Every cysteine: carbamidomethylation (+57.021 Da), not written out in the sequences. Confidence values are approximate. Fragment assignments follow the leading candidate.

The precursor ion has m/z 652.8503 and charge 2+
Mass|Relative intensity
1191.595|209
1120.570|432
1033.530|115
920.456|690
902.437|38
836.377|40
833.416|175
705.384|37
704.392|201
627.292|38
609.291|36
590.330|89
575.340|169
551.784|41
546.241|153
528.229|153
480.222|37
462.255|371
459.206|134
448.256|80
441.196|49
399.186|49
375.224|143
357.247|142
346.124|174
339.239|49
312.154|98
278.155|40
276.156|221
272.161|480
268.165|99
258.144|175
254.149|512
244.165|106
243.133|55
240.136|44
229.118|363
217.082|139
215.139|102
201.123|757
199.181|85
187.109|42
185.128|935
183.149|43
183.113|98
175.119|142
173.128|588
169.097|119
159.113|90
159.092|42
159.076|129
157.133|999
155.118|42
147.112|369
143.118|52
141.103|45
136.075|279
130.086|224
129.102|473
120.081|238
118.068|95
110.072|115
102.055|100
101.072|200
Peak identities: y1 +K = 147.11 | y2 +E = 276.16 | y3 +V = 375.22 | y4 +S = 462.26 | y5 +L = 575.34 | y7 +EE = 833.42 | y8 +S = 920.46 | y9 +L = 1033.53 | y10 +S = 1120.57 | b2 +IA = 185.13 | b3 +S = 272.16 | y1-H2O = 129.10 | y1-NH3 = 130.09 | y2-H2O = 258.14 | y8-H2O = 902.44 | y10-H2O^2 = 551.78 | b3-H2O = 254.15 | a2 = 157.13 | a3 = 244.17 | int AS = 159.08 | int SV-CO = 159.11 | int SV-H2O = 169.10 | int SL-CO = 173.13 | int SL-H2O = 183.11 | int SV = 187.11 | int SL = 201.12 | int EL-CO = 215.14 | int SE = 217.08 | int VE = 229.12 | int EL = 243.13 | int SEE = 346.12 | int LSEE = 459.21 | imm E = 102.06
Candidate peptides:
* IASLSEELSVEK: near certain
Modifications: none; Chemical formula: C56H97N13O22; Theoretical neutral mass: 1303.6871 Da; Precursor mass error: -0.8 ppm; Matched intensity: 76%; Bond coverage: 9 of 11; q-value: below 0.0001; From protein: GrpE protein homolog (LOC100794766, I1JK48); Protein's organism: Glycine max; Residues whose order the peaks leave open: I1-A2

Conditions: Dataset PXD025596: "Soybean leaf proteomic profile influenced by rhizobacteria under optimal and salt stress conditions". The sample under study is from Glycine max. Soybean seeds were inoculated with the rhizobacteria Rhizobium sp. SL42, Hydrogenophaga sp. SL48, or both, with or without Bradyrhizobium japonicum, and grown under optimal or 150 mM NaCl conditions. Leaf proteomes were compared between inoculated and control plants to study growth promotion and salt stress responses. The proteins underwent trypsin digestion. Instrument = Q Exactive HF.